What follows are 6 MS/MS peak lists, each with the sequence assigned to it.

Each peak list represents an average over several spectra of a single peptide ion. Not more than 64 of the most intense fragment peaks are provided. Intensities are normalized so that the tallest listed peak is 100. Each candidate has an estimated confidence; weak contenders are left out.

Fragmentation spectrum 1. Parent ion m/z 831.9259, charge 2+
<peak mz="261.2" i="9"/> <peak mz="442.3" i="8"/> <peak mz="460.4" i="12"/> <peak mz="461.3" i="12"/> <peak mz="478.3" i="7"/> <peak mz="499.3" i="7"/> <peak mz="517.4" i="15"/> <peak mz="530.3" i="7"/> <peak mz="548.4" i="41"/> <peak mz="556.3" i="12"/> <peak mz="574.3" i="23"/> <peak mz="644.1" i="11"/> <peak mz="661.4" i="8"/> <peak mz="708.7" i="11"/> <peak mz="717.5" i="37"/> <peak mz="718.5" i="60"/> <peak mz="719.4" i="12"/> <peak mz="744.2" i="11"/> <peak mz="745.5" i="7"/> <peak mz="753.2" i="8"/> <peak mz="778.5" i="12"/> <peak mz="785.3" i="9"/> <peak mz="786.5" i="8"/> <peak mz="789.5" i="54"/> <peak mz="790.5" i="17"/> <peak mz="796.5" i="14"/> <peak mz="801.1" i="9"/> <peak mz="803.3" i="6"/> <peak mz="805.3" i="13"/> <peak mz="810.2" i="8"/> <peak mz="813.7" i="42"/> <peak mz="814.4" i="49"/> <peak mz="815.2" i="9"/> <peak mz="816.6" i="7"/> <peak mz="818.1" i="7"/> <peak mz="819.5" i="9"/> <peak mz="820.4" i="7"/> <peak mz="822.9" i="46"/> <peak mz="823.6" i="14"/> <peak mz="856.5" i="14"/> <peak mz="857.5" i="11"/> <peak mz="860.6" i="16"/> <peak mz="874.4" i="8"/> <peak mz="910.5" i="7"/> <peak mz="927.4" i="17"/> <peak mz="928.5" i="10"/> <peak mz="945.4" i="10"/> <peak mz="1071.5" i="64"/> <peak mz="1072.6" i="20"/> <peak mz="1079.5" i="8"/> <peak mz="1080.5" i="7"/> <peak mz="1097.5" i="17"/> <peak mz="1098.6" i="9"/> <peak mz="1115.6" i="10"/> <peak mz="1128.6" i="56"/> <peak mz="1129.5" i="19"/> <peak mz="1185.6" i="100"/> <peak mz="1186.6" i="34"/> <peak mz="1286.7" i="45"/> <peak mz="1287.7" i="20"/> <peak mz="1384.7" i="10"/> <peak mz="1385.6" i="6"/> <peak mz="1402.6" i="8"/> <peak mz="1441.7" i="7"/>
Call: TGAFTGGPNAAGLSSLGGK
Probability: 99%
Calculated mass: 1661.8373 Da | Protein match: CCR4-Not complex 3'-5'-exoribonuclease subunit Ccr4 (ccr4, O74874) | Position in protein: 89-107
Explained peaks:
- y(3), 261.2
- b(5)-H2O, 460.4
- y(5), 461.3
- b(5), 478.3
- b(6)-H2O, 517.4
- y(6)-H2O, 530.3
- y(6), 548.4
- b(7)-H2O, 574.3
- y(15)++, 644.1
- y(7), 661.4
- y(16)++, 717.5
- y(8), 718.5
- y(8) 13C, 719.4
- y(17)++, 753.2
- b(9)-H2O, 785.3
- y(9), 789.5
- y(9) 13C, 790.5
- b(9), 803.3
- precursor-H2O++, 822.9
- b(10)-H2O, 856.5
- y(10), 860.6
- b(10), 874.4
- b(11)-H2O, 927.4
- b(11), 945.4
- y(12), 1071.5
- y(12) 13C, 1072.6
- b(13)-H2O, 1097.5
- b(13), 1115.6
- y(13), 1128.6
- y(13) 13C, 1129.5
- y(14), 1185.6
- y(14) 13C, 1186.6
- y(15), 1286.7
- y(15) 13C, 1287.7
- b(16)-H2O, 1384.7
- b(16), 1402.6
- b(17)-H2O, 1441.7

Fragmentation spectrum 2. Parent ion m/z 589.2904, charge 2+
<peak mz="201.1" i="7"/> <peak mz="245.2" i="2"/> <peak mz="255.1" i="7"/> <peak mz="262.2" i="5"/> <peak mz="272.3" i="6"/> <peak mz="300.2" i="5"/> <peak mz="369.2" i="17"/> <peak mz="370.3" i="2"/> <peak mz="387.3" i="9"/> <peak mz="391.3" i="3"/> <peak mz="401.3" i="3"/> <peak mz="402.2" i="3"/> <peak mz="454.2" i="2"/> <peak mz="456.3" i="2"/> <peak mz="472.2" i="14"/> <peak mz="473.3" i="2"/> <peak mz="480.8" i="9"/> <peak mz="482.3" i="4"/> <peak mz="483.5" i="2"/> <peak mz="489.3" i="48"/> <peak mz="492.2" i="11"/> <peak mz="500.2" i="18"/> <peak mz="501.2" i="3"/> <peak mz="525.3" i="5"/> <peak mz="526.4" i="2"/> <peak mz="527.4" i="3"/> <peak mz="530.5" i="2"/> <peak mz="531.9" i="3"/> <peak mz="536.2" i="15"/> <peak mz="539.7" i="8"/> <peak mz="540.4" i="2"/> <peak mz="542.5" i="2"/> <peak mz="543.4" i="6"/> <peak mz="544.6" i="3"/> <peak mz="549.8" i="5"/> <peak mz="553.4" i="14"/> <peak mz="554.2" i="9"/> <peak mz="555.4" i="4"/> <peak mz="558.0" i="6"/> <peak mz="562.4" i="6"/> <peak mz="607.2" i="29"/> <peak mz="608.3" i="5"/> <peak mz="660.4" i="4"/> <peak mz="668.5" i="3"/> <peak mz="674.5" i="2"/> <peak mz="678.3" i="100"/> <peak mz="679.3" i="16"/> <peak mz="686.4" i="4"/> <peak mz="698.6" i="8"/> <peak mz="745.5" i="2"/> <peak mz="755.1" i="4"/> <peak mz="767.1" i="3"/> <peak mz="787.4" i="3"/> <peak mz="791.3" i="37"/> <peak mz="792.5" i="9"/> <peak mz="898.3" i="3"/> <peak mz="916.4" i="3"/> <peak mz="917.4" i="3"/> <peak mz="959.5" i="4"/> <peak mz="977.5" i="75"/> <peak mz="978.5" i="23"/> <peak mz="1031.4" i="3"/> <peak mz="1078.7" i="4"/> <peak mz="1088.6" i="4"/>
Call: VTWLADTEDK
Probability: 99%
Calculated mass: 1176.5663 Da | Protein match: Probable glutamate--tRNA ligase, cytoplasmic (gus1, O13775) | Position in protein: 618-627
Explained peaks:
- b(2), 201.1
- y(2), 262.2
- b(3)-H2O, 369.2
- b(3)-H2O 13C, 370.3
- b(3) or y(7)-H2O++, 387.3
- y(3), 391.3
- a(4), 472.2
- b(4)-H2O, 482.3
- y(8)++, 489.3
- y(4), 492.2
- b(4), 500.2
- b(4) 13C, 501.2
- y(9)++, 539.7
- b(5)-H2O, 553.4
- y(5), 607.2
- y(5) 13C, 608.3
- y(6), 678.3
- y(6) 13C, 679.3
- b(6), 686.4
- b(7), 787.4
- y(7), 791.3
- b(8), 916.4
- y(8)-H2O, 959.5
- y(8), 977.5
- y(8) 13C, 978.5
- b(9), 1031.4

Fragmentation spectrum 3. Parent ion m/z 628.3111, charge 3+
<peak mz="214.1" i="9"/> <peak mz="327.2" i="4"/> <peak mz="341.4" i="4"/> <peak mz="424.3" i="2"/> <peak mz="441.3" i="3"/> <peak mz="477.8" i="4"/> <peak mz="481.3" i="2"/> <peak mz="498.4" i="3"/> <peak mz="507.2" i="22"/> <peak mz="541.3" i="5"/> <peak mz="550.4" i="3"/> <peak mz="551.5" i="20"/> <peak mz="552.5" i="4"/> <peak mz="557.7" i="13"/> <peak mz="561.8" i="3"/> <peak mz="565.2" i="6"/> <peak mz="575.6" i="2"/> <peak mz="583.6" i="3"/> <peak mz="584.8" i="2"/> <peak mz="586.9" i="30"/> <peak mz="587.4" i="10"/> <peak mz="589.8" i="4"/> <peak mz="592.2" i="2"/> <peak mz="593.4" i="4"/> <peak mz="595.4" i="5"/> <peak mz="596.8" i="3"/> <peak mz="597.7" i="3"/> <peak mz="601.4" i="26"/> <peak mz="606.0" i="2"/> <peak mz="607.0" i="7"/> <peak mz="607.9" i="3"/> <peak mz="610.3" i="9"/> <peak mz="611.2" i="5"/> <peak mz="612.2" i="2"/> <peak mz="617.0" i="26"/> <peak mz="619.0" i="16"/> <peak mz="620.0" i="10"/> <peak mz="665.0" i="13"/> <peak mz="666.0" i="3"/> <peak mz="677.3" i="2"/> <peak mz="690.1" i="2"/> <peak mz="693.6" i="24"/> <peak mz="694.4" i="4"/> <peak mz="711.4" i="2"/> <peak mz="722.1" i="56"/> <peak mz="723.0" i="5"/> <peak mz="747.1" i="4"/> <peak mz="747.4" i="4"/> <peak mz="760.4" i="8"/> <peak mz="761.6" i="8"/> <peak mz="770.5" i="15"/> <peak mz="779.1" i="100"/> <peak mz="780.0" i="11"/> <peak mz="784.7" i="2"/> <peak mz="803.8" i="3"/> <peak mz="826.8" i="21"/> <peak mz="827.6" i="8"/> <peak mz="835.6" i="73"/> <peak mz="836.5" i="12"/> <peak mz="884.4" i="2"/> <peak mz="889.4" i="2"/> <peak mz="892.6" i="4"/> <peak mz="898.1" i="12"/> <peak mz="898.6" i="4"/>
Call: VNINGGGVAM(ox)GHPLGSSGSR
Probability: 99%
Calculated mass: 1881.9115 Da | Protein match: Acetyl-CoA acetyltransferase (erg10, Q9UQW6) | Position in protein: 340-359
Explained peaks:
- b(2), 214.1
- b(3), 327.2
- b(4), 441.3
- y(10)++, 477.8
- b(5), 498.4
- y(6), 550.4
- y(11)++, 551.5
- y(12)++, 586.9
- y(14)++, 665.0
- y(15)++, 693.6
- b(8), 711.4
- y(16)++, 722.1
- y(8), 760.4
- y(17)++, 779.1
- y(18)++, 835.6
- y(19)++, 892.6

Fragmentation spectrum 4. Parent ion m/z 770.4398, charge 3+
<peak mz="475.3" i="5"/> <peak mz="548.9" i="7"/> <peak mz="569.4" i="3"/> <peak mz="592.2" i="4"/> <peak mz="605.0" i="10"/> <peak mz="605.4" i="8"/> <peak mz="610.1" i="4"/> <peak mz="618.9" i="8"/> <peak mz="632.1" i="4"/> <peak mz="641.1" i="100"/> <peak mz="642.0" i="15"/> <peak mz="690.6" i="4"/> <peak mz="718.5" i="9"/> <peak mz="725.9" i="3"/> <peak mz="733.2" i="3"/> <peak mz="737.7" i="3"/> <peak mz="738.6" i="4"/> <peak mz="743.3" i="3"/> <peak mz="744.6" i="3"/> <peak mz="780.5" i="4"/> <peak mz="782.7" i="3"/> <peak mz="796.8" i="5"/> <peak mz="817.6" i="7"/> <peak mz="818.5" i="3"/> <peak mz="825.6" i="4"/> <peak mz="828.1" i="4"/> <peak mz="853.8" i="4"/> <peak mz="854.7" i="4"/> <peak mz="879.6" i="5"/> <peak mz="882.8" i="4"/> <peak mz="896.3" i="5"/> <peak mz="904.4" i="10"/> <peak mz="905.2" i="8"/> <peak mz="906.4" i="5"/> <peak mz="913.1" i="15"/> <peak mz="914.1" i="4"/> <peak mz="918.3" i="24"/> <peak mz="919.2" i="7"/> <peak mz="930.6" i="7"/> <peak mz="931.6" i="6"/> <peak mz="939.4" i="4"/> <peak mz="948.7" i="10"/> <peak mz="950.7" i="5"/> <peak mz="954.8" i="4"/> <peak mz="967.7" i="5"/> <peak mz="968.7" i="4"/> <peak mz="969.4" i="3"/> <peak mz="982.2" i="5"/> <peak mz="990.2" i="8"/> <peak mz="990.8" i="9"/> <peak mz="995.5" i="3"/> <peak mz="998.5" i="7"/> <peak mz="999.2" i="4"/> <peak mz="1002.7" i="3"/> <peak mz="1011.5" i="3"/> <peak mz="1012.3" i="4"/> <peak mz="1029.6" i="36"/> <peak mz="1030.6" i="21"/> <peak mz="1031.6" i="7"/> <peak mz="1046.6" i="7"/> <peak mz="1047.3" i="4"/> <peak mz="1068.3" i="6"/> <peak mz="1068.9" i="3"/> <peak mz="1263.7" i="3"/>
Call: TVIAVARNRAIDVIVNEVSNR
Probability: 99%
Calculated mass: 2308.2975 Da | Protein match: Heat shock protein homolog pss1 (pss1, O59838) | Position in protein: 17-37
Explained peaks:
- y(4), 475.3
- b(12)++, 641.1
- b(13)++, 690.6
- y(6), 718.5
- y(7), 817.6
- y(7) 13C, 818.5
- b(8), 825.6
- b(16)++, 853.8
- b(17)++, 918.3
- y(8), 930.6
- b(18)++, 967.7
- y(9), 1029.6
- y(9) 13C, 1030.6
- b(20)++, 1068.3

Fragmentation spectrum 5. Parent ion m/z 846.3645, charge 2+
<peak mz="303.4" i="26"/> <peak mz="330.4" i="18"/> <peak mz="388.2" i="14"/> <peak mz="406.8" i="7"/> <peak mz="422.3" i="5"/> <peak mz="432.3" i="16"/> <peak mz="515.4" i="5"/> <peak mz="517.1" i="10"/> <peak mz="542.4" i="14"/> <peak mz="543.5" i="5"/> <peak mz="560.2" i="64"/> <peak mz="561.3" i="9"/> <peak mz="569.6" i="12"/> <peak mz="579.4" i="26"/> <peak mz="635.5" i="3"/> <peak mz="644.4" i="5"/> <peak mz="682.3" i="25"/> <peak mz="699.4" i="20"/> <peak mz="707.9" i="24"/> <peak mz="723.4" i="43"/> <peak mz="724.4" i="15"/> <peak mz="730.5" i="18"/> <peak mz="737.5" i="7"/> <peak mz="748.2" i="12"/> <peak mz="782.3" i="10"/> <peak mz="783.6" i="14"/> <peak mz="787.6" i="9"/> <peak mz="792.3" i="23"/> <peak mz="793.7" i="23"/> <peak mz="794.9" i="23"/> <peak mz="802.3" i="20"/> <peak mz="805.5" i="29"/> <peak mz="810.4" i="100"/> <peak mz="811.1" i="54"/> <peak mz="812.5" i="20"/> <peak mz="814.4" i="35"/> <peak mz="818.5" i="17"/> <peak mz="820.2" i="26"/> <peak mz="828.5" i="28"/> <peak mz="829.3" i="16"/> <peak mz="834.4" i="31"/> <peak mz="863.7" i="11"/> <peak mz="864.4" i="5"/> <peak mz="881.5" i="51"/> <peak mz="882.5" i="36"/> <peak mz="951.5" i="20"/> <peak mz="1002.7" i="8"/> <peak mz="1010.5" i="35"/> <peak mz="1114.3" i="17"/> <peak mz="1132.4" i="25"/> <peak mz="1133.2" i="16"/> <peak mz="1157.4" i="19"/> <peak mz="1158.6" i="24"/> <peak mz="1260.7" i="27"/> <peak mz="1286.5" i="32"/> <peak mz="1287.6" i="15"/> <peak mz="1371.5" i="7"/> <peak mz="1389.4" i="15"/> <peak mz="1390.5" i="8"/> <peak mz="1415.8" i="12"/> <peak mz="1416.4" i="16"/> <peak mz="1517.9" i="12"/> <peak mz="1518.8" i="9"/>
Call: YLEEM(ox)EASYQEQR
Probability: 99%
Calculated mass: 1690.7145 Da | Protein match: 18S rRNA aminocarboxypropyltransferase (tsr3, Q10409) | Position in protein: 190-202
Explained peaks:
- y(2), 303.4
- b(3)-H2O, 388.2
- y(3), 432.3
- b(4)-H2O, 517.1
- y(4)-H2O, 542.4
- y(4)-H2O 13C, 543.5
- y(4), 560.2
- y(4) 13C, 561.3
- y(9)++, 579.4
- b(5), 682.3
- y(5), 723.4
- y(5) 13C, 724.4
- y(6)-H2O, 792.3
- y(6), 810.4
- y(7), 881.5
- y(7) 13C, 882.5
- b(8)-H2O, 951.5
- y(8), 1010.5
- b(9), 1132.4
- y(9), 1157.4
- b(10), 1260.7
- y(10), 1286.5
- y(10) 13C, 1287.6
- b(11)-H2O, 1371.5
- b(11), 1389.4
- b(11) 13C, 1390.5
- y(11), 1415.8

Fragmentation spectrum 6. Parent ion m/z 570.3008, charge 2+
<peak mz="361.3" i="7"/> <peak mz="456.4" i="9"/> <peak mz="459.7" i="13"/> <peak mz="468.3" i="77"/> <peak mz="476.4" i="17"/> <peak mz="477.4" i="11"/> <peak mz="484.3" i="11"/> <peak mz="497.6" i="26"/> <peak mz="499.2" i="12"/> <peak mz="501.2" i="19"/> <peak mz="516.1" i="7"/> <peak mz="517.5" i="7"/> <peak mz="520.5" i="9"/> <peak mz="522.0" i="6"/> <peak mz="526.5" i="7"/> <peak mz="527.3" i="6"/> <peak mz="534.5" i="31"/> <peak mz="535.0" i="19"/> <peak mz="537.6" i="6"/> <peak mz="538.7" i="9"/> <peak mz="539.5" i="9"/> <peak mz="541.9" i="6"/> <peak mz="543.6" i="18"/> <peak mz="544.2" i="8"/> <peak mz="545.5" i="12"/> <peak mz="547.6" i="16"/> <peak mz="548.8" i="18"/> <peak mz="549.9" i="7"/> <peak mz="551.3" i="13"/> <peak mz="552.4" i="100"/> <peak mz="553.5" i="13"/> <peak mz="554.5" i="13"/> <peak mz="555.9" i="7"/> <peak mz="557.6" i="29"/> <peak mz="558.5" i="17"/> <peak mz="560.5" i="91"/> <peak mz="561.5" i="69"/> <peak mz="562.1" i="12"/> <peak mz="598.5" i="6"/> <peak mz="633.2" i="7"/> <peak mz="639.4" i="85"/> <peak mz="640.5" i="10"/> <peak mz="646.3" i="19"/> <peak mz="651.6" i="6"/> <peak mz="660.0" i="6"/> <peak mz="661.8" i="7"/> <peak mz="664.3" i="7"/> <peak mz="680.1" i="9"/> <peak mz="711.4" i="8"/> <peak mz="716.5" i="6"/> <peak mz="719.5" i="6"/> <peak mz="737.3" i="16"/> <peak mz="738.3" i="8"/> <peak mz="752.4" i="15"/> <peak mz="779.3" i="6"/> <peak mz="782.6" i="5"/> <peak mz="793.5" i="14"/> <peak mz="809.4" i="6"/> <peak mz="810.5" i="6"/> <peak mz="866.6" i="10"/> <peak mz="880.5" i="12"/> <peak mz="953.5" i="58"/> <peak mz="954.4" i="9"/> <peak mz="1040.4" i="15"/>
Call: VSSNIYDTLK
Probability: 99%
Calculated mass: 1138.5870 Da | Protein match: Exocyst complex component exo70 (exo70, Q10339) | Position in protein: 61-70
Explained peaks:
- y(3), 361.3
- y(4), 476.4
- b(5)-NH3, 484.3
- b(5), 501.2
- y(5), 639.4
- y(5) 13C, 640.5
- b(6)-H2O, 646.3
- b(6), 664.3
- y(6), 752.4
- b(7), 779.3
- y(7), 866.6
- b(8), 880.5
- y(8), 953.5
- y(8) 13C, 954.4
- y(9), 1040.4

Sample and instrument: Species: Schizosaccharomyces pombe. The data were collected using CID fragmentation. Low-resolution MS/MS; allow 0.5 m/z on fragment masses.